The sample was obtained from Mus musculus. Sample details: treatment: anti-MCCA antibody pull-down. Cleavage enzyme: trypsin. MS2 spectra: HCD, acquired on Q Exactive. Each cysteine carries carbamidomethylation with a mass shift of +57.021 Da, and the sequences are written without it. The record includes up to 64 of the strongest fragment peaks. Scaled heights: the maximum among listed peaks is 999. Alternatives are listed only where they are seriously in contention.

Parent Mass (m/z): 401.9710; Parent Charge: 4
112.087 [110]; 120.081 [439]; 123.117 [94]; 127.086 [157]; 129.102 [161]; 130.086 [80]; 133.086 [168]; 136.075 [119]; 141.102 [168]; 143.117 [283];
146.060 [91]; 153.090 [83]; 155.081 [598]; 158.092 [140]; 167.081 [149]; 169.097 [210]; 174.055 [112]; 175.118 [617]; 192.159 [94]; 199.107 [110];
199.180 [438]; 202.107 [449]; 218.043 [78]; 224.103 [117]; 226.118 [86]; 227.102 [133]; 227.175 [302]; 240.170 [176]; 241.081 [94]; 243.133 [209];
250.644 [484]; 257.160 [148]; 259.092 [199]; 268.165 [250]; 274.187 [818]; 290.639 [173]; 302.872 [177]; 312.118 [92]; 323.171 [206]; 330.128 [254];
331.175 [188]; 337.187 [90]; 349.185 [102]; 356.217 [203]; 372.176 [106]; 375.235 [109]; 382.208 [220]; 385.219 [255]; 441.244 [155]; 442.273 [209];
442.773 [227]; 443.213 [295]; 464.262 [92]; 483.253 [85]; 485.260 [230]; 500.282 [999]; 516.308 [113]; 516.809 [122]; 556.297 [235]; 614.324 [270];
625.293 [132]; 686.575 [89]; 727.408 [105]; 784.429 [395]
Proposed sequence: IIEEAPAPGINPEVR (0.99)
Formula: C71H117N19O23 | Theoretical neutral mass: 1603.8570 Da | Error: -1.3 ppm | Cleavages seen: 11 of 14 | Precursor neutral mass: 1603.855 Da
Matched peaks: {"y1+": 175.12, "y2+": 274.19, "y4+": 500.28, "y4++": 250.64, "y5+": 614.32, "y6+": 727.41, "y7+": 784.43, "y8++": 441.24, "b2+": 227.18, "b3+": 356.22, "b4+": 485.26, "b5+": 556.30, "y1-NH3+": 158.09, "y2-NH3+": 257.16, "y3-H2O+": 385.22, "y4-NH3+": 483.25, "a2+": 199.18, "int PG-CO": 127.09, "int AP-CO": 141.10, "int PG": 155.08, "int AP": 169.10, "int PE-CO": 199.11, "int APG": 226.12, "int PE": 227.10, "int EE-H2O": 241.08, "int IE": 243.13, "int EE": 259.09, "int PGI": 268.17, "int EEA-H2O": 312.12, "int PAPG": 323.17, "int EEA": 330.13, "int APAP": 337.19, "int IEE": 372.18, "int PGIN": 382.21, "int IEEA": 443.21, "imm(R-NH3)": 112.09}